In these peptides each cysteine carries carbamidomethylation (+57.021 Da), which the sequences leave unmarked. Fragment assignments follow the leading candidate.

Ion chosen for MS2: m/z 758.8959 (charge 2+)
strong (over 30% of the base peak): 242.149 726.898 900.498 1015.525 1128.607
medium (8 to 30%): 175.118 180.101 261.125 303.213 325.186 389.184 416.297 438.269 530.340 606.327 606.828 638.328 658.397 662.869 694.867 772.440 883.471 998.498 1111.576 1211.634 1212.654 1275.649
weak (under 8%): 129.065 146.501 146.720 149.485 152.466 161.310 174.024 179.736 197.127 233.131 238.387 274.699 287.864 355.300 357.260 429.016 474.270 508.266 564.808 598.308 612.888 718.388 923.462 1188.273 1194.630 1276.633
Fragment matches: [(129.065, "b2"), (175.118, "y1"), (233.131, "internal-LM[Oxidation]-CO"), (242.149, "b3"), (261.125, "internal-LM[Oxidation]"), (303.213, "y2"), (325.186, "b4-CH4SO"), (389.184, "b4"), (416.297, "y3"), (438.269, "b5-CH4SO"), (508.266, "y8(2+)"), (530.340, "y4"), (564.808, "y9(2+)"), (606.327, "y10-CH4SO(2+)"), (606.828, "y10-CH4SO(2+) isotope"), (638.328, "y10(2+)"), (658.397, "y5"), (662.869, "y11-CH4SO(2+)"), (694.867, "y11(2+)"), (726.898, "prec-CH4SO(2+)"), (772.440, "y6"), (883.471, "y7-NH3"), (900.498, "y7"), (998.498, "y8-NH3"), (1015.525, "y8"), (1111.576, "y9-NH3"), (1128.607, "y9"), (1275.649, "y10")]
Matches:
1. GALM[Oxidation]IDQNQNIKR, 99%
Formula: C62H109N21O21S | Calculated mass: 1515.7828 Da | Mass error: -3.6 ppm | Cleavages seen: 11 of 12 | Protein match: Candidate beta-glycosidase Glycoside hydrolase family 30 (Fjoh_1566, A5FJM4)

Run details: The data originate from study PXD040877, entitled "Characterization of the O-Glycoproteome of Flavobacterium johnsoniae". Source organism: Flavobacterium johnsoniae UW101. Recorded for this sample: strain: UW101; extract: SDS-PAGE gel bands, trypsin digest. Proteolysis was carried out with trypsin. The mass spectrometer used for acquisition was Orbitrap Fusion Lumos.